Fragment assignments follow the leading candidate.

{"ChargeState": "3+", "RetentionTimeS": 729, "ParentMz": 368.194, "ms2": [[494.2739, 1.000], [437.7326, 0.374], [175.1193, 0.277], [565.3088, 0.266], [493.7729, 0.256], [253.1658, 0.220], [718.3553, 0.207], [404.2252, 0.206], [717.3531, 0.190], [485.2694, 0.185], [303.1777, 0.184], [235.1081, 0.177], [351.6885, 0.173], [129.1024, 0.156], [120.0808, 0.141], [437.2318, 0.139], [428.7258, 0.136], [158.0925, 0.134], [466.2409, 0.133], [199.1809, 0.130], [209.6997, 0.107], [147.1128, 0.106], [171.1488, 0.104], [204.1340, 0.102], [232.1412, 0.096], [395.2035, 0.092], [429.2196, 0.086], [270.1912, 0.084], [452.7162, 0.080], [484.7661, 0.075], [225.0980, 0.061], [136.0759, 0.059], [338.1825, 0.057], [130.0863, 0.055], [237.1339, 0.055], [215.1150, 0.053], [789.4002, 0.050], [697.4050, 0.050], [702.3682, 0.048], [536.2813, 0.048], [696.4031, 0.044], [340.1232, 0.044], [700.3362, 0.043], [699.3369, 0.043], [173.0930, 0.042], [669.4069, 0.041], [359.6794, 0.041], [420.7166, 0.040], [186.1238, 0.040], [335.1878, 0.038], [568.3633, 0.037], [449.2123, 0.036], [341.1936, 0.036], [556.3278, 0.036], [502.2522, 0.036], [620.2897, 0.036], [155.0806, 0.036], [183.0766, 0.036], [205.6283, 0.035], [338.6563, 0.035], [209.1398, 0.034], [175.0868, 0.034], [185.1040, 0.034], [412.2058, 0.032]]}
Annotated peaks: 175.1193 y1; 338.1825 y2; 466.2409 y3; 565.3088 y4; 702.3682 y5; 351.6885 y5++; 789.4002 y6; 395.2035 y6++; 452.7162 y7++; 502.2522 y8++; 158.0925 y1-NH3; 449.2123 y3-NH3; 171.1488 a2; 340.1232 int. DSH; 136.0759 imm. Y
Leading candidate: VVDSHVQYR - near certain
PTMs: none; Theoretical neutral mass: 1101.5567 Da; Share of listed intensity explained: 22%; Bonds covered: 8 of 8; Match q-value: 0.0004; Source protein: Pre-mRNA-processing-splicing factor 8 (PRPF8, Q6P2Q9); Location: 557-565; Taxon: Homo sapiens; Neutral mass: 1101.560 Da; Order taken from the database: none

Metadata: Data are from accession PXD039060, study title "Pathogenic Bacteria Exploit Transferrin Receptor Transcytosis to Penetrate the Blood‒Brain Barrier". Species of origin: Homo sapiens. Recorded for this sample: strain: HBMEC (human brain microvascular endothelial cells). Digestion: trypsin. Fragmentation by HCD; spectra measured on Q Exactive HF.